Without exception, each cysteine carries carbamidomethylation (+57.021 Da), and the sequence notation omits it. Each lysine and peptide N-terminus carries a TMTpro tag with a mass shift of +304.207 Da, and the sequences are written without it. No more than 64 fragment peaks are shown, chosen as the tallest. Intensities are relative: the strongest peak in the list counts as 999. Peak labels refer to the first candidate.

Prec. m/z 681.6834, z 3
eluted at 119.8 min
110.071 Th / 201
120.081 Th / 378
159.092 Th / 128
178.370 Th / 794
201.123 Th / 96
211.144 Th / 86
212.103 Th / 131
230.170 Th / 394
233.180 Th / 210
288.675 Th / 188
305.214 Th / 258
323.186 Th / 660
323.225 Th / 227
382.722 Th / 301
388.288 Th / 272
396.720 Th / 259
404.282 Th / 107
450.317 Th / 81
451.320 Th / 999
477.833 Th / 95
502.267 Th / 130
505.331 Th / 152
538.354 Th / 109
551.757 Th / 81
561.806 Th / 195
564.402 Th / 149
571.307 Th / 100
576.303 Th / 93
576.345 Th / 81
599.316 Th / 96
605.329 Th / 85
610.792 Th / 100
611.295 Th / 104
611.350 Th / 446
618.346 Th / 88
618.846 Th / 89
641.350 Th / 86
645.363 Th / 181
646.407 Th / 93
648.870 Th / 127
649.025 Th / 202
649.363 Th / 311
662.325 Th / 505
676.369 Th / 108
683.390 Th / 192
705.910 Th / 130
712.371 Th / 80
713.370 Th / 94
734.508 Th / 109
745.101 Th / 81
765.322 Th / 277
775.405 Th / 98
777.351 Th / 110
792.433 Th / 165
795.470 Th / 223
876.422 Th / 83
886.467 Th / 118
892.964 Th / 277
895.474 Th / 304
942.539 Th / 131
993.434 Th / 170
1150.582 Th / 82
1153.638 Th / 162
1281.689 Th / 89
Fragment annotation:
y1 451.32
y2 611.35
y4 795.47
y5 942.54
y7 1153.64
b2 576.35
b2(2+) 288.68
b3-H3PO4 645.36
b3-H3PO4(2+) 323.19
b4-H3PO4 792.43
b4-H3PO4(2+) 396.72
b6-H3PO4(2+) 502.27
parent-H3PO4(3+) 649.03
imm. F 120.08
intact tag 305.21
parent-H3PO4(3+) 13C 649.36
First choice: RDS[Phospho]FPNFLACK (99%)
Mods: phosphorylation on S3; Chemical formula: C76[13C]14H142N19[15N]4O26PS; Monoisotopic mass: 2042.0306 Da; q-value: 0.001; Protein match: NADH dehydrogenase [ubiquinone] 1 beta subcomplex subunit 7 (Ndufb7, Q9CR61); Protein positions: 71-81; Taxon: Mus musculus; Precursor neutral mass: 2042.028 Da; Order taken from the database: R1-D2, S3-F4, P5-N6, L8-A9

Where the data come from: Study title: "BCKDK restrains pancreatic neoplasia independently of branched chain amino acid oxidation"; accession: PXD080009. The biological material was derived from Mus musculus. Sample conditions: material: pancreas tissue; extract: phosphopeptide enrichment (Fe-NTA). Protease for the digest: trypsin. Which instrument and fragmentation? Orbitrap Fusion Lumos and HCD.